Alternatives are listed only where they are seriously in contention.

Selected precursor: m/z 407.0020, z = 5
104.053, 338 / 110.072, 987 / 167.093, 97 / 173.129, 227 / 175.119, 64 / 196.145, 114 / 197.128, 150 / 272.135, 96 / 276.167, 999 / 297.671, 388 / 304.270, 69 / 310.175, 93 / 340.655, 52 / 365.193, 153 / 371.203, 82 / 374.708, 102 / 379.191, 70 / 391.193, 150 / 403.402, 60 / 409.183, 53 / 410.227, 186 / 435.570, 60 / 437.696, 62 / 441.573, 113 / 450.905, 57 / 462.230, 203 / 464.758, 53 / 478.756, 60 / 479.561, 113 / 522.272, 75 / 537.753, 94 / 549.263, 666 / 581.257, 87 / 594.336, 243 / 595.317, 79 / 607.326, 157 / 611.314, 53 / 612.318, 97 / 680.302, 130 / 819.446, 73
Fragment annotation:
y1 175.119
y2 276.167
y3 391.193
y4 462.230
y5 549.263
y6 680.302
y6²⁺ 340.655
y7²⁺ 409.183
y8²⁺ 437.696
y10²⁺ 537.753
y14³⁺ 479.561
b5 595.317
a2 197.128
prec-H2O⁵⁺ 403.402
int RD 272.135
int VRD 371.203
immonium M 104.053
immonium H 110.072
Leading candidate: [Gln->pyro-Glu]-QIVRDPGAHSLGHMSADTR 99%
Modified residues: cyclisation to pyroglutamate on the N-terminus; Theoretical neutral mass: 2029.9752 Da; Error: -0.8 ppm; Explained intensity: 62%; Protein match: Transcription factor 20 (TCF20, Q9UGU0); Position in protein: 875-893; Residues the ladder does not order: Q1-D5, P6-H9, S10-L11

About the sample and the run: The sample material stems from Homo sapiens. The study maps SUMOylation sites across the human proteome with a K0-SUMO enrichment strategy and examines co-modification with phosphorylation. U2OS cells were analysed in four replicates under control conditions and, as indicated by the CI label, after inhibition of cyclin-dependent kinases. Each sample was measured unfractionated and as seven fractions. Experimental condition: strain: U2OS; material: cells; extract: SUMO-modified peptides enriched; method: Q Exactive HF, fractionated; fraction: fraction 4. Enzymatic digestion was performed using trypsin. Ion dissociation was performed by HCD.